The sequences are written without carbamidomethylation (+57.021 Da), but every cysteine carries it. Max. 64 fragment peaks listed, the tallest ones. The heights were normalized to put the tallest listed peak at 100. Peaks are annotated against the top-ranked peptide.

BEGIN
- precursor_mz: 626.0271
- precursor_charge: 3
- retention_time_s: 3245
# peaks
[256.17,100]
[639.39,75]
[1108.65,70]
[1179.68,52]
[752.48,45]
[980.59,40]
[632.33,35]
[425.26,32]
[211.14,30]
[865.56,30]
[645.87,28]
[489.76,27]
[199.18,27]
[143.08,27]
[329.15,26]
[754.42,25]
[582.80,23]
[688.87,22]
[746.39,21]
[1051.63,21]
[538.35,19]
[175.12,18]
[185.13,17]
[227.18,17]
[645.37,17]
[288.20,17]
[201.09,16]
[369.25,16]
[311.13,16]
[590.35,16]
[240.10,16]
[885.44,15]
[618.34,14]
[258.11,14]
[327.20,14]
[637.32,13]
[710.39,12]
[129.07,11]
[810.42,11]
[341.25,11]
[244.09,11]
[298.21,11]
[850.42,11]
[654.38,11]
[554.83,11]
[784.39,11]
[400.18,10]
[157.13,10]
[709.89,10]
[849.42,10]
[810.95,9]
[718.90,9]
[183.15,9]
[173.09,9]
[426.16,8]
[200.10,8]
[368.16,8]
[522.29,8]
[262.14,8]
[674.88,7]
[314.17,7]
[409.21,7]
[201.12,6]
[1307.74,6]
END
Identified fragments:
y1 +R 175.12
y2 +L 288.20
y3 +H 425.26
y4 +L 538.35
y5 +T 639.39
y6 +I 752.48
y7 +L 865.56
y8 +D 980.59
y9 +A 1051.63
y10 +G 1108.65
y10^2 554.83
y11 +A 1179.68
y11^2 590.35
y12 +Q 1307.74
y12^2 654.38
y13^2 +E 718.90
y14^2 +A 754.42
y15^2 +L 810.95
b2 +AA 143.08
b3 +L 256.17
b4 +L 369.25
y12-H2O^2 645.37
y12-NH3^2 645.87
y13-H2O^2 709.89
a4 341.25
int. AG 129.07
int. AL-CO 157.13
int. AE-CO 173.09
int. AL 185.13
int. LL-CO 199.18
int. QA 200.10
int. AE 201.09
int. LL 227.18
int. EQ-H2O 240.10
int. GAD 244.09
int. EQ 258.11
int. ALL 298.21
int. AEQ-H2O 311.13
int. LAE 314.17
int. AEQ 329.15
int. AEQA 400.18
y13-H2O^2 13C 710.39
Proposed sequence: AALLAEQAGADLITLHLR
P(correct): 99%
Modified residues: none
Calculated mass: 1875.0578 Da
Precursor error: +0.9 ppm
Explained intensity: 75%
Bond coverage: 16 of 17
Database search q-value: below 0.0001
Species: Cupriavidus necator
Precursor neutral mass: 1875.059 Da
Order not fixed by the main ion series: none

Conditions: Sample origin: Cupriavidus necator H16. Sample conditions: strain: H16 (DSM 428); genome: GCA_000009285.2; material: whole cells; setting: chemostat steady state; medium: minimal medium, ammonium limitation (fructose carbon source); dilution rate: 0.25 per hour. Proteolysis was carried out with trypsin. Fragment spectra were generated by HCD and measured on Q Exactive HF.